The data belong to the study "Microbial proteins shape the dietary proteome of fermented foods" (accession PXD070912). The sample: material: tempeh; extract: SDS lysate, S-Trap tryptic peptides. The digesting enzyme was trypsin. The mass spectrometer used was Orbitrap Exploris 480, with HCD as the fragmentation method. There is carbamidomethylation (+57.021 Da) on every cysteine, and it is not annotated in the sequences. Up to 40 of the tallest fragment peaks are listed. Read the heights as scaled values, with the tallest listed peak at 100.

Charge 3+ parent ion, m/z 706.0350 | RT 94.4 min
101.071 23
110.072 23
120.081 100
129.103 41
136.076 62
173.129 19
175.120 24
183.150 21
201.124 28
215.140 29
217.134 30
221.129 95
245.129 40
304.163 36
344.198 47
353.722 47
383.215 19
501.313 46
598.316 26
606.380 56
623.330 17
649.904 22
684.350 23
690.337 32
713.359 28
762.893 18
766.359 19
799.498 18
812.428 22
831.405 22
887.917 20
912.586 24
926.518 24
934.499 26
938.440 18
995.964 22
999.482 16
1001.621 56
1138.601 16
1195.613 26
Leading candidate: TFPFVVTEGPDGYPLIHAR (high)
Modifications: none | Formula: C100H146N24O27 | Precursor mass error: +2.0 ppm | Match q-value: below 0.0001 | Order not shown by the fragments: T1-F2, P3-F4, T7-E8, P10-D11, G12-Y13, P14-I16, H17-A18
Marked peaks:
110.072 H immonium
120.081 F immonium
136.076 Y immonium
173.129 int. VT-28
175.120 y1
201.124 int. VT
217.134 int. FP-28
221.129 a2
245.129 int. FP
344.198 int. PFV
353.722 y6^2+
383.215 y3
598.316 y11^2+
623.330 y17^3+
713.359 y13^2+
762.893 y14^2+
812.428 y15^2+
926.518 y8
934.499 y17^2+
1138.601 y10
1195.613 y11